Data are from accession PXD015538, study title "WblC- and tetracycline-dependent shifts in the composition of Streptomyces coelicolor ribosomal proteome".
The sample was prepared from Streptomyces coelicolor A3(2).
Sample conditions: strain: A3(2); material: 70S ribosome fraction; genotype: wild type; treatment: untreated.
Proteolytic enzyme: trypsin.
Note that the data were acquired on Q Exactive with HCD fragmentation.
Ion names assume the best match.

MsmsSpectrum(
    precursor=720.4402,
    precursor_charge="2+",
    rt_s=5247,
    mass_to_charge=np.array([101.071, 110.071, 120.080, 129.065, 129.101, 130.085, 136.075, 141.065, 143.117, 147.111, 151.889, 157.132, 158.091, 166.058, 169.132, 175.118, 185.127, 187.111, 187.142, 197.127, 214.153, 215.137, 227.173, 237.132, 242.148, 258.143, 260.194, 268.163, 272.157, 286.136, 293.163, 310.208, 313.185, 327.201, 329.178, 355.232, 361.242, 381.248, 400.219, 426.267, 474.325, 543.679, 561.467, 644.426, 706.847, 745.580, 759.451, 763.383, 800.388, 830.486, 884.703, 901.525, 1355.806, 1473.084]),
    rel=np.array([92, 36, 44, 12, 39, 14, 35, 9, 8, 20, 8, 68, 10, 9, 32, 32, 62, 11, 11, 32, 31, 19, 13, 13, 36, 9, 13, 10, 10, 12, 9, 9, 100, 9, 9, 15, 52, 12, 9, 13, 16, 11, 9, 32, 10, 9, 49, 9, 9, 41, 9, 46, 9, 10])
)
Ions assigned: 147.11 y1 +K; 260.19 y2 +L; 361.24 y3 +T; 474.33 y4 +I; 644.43 y6 +GI; 759.45 y7 +N(+0.98); 830.49 y8 +A; 901.53 y9 +A; 185.13 b2 +AL; 313.19 b3 +Q; 426.27 b4 +L; 129.10 y1-H2O; 130.09 y1-NH3; 157.13 a2; 187.14 int. IT-CO; 197.13 int. IT-H2O; 214.15 int. LQ-CO; 215.14 int. IT; 227.17 int. LL; 242.15 int. LQ; 286.14 int. N(+0.98)GI; 355.23 int. LQL; 101.07 immonium Q
Matches: {"ALQLLAAN(+0.98)GIITLK": 0.99}
Modifications: deamidation on N8; Theoretical neutral mass: 1438.8759 Da; Share of listed intensity explained: 66%; From protein: Lipoprotein (SCO1557, Q9L1C5); Position in protein: 150-163; Neutral mass: 1438.866 Da